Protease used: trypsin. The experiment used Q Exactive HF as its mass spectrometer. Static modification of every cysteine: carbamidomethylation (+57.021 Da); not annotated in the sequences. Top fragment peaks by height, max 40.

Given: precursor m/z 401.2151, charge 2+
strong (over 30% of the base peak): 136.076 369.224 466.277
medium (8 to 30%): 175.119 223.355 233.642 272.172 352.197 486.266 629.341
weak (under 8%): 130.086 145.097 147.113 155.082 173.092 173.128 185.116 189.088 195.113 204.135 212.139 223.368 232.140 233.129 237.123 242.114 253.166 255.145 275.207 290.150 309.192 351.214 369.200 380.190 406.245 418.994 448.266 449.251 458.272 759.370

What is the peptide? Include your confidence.
ATYPPPR - near certain, 99%

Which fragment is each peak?
136.076 is imm(Y), 145.097 is a2, 155.082 is b2-H2O, 173.092 is b2, 175.119 is y1, 195.113 is internal PP, 233.642 is y4 2+, 255.145 is y2-NH3, 272.172 is y2, 351.214 is y3-H2O, 352.197 is y3-NH3, 369.224 is y3, 448.266 is y4-H2O, 449.251 is y4-NH3, 466.277 is y4, 629.341 is y5

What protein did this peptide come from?
Gibberellin receptor GID1L2 (KK1_020579, A0A151UAN3), residues 125 to 131.

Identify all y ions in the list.
y1, y2, y3, y4 and y5.

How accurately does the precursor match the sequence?
m/z calculated: 401.2163. Resulting error: -3.0 ppm.

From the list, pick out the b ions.
b2.